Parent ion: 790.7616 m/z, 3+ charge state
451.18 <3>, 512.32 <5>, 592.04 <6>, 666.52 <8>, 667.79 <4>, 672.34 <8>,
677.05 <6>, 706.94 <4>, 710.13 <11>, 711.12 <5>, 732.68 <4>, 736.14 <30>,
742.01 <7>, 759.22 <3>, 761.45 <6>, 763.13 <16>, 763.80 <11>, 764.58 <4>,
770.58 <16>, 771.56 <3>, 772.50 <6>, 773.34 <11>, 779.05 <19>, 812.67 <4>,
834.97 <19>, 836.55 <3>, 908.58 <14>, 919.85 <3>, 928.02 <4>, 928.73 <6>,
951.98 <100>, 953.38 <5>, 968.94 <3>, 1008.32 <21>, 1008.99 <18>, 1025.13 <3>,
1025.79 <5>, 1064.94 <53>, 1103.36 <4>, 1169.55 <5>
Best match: QIIISM[Oxidation]GAGATAALGAFDHLIRQ (0.99)
Modified residues: oxidation on M6
Molecular formula: C104H172N30O31S
Calculated monoisotopic mass: 2369.2526 Da
Intensity explained: 50%
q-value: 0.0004
Organism: Trichococcus patagoniensis
Fragment matches:
451.18 <3> (?), 512.32 <5> (y4-NH3), 592.04 <6> (?), 666.52 <8> (y5), 667.79 <4> (?), 672.34 <8> (?),
677.05 <6> (?), 706.94 <4> (y13(2+)), 710.13 <11> (?), 711.12 <5> (?), 732.68 <4> (?), 736.14 <30> (?),
742.01 <7> (?), 759.22 <3> (b7), 761.45 <6> (?), 763.13 <16> (?), 763.80 <11> (?), 764.58 <4> (?),
770.58 <16> (?), 771.56 <3> (?), 772.50 <6> (?), 773.34 <11> (?), 779.05 <19> (?), 812.67 <4> (?),
834.97 <19> (y17(2+)), 836.55 <3> (?), 908.58 <14> (y18(2+)), 919.85 <3> (?), 928.02 <4> (?), 928.73 <6> (?),
951.98 <100> (y19(2+)), 953.38 <5> (?), 968.94 <3> (?), 1008.32 <21> (y20(2+)), 1008.99 <18> (?), 1025.13 <3> (?),
1025.79 <5> (?), 1064.94 <53> (y21(2+)), 1103.36 <4> (?), 1169.55 <5> (y10)

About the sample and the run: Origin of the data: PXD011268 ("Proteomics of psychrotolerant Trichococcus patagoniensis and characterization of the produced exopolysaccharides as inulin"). Sample species: Trichococcus patagoniensis. Cleavage enzyme: trypsin. Peptides were fragmented with CID and the spectra were recorded on LTQ Orbitrap. MS2 resolution: low (0.5 m/z tolerance).